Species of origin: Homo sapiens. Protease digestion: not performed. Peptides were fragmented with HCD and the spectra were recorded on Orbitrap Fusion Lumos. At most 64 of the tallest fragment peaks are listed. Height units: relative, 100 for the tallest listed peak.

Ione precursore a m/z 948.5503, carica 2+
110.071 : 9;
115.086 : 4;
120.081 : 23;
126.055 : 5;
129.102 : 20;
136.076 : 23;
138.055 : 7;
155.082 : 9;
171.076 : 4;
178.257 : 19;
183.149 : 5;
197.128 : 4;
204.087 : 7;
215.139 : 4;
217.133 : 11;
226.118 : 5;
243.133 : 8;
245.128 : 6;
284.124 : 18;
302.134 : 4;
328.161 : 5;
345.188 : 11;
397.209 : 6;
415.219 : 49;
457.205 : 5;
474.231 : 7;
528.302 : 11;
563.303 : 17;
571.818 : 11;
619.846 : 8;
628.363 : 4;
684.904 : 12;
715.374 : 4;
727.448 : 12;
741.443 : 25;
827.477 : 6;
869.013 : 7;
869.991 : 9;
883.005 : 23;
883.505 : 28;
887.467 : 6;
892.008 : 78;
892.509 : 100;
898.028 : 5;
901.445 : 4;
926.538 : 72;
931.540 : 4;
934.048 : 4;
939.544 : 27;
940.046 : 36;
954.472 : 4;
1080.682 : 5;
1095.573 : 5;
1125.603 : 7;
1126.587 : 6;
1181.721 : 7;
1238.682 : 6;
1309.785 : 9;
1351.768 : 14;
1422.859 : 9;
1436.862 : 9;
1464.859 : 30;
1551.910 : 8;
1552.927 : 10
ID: TSREIQTAVRLLLPGEL - 99%
Modifications: none
Bonds covered: 12 of 16
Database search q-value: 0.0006
Measured neutral mass: 1895.086 Da
Interpreted peaks:
415.22 → y4
528.30 → y5
1080.68 → y10
1181.72 → y11
1309.79 → y12
1422.86 → y13
1551.91 → y14
898.03 → y16^2
345.19 → b3
474.23 → b4
715.37 → b6
887.47 → b8
571.82 → b10^2
628.36 → b11^2
684.90 → b12^2
741.44 → b13^2
883.01 → b16^2
243.13 → y2-H2O
397.21 → y4-H2O
171.08 → b2-H2O
328.16 → b3-NH3
457.21 → b4-NH3
1125.60 → b10-NH3
563.30 → b10-NH3^2
1238.68 → b11-NH3
619.85 → b11-NH3^2
1351.77 → b12-NH3
1464.86 → b13-NH3
939.54 → p-H2O^2
940.05 → p-NH3^2
155.08 → internal PG
284.12 → internal PGE
883.51 → b16^2+i
1552.93 → y14+i